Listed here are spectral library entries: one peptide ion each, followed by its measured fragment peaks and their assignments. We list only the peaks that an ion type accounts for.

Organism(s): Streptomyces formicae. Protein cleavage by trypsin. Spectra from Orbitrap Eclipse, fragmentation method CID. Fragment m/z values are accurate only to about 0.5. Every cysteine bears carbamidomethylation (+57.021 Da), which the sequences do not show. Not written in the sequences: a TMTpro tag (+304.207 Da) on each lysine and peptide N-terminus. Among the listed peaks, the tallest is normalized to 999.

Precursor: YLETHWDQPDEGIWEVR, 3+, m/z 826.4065
474.75 218 [b5 2+]
567.75 188 [b6 2+]
589.25 133 [y4]
625.30 654 [b7 2+]
689.35 726 [b8 2+]
710.41 458 [b3]
711.38 198 [b3 isotope]
759.44 190 [y6]
765.85 204 [y12 2+]
793.43 132 [b4-H2O]
795.30 184 [b10 2+]
811.47 253 [b4]
859.91 109 [b11 2+]
884.89 304 [y14 2+]
888.41 215 [y7]
888.88 106 [b12 2+]
945.44 205 [b13 2+]
948.48 235 [b5]
949.50 130 [b5 isotope]
1100.48 999 [y9]
1102.95 279 [b15 2+]
1211.55 132 [y10-NH3]
1212.46 127 [y10-NH3 isotope]
1228.56 219 [y10]
1229.52 182 [y10 isotope]
1343.53 340 [y11]
1529.74 185 [y12]
1530.66 196 [y12 isotope]
Assignment confidence: 99%